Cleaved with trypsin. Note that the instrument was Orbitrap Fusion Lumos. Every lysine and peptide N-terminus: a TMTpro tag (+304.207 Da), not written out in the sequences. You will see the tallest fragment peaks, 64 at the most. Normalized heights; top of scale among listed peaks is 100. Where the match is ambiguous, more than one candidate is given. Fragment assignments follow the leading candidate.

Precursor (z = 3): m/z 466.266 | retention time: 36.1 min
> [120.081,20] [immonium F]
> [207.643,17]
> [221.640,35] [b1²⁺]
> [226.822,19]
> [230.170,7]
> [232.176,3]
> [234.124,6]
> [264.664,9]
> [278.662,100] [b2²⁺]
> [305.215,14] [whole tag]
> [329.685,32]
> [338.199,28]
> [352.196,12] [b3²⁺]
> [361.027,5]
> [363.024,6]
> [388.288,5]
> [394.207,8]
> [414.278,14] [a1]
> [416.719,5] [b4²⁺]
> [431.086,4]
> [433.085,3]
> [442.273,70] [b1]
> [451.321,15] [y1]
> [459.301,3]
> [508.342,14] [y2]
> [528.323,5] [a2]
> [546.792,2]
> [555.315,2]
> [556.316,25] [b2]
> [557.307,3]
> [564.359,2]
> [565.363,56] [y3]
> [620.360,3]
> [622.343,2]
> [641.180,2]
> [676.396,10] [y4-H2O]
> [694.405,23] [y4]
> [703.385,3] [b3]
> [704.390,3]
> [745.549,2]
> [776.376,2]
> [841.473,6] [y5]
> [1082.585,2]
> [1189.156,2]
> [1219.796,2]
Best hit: HNFEGGK - confident
Intensity explained: 70%
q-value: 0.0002
Precursor neutral mass: 1395.776 Da
Order taken from the database: none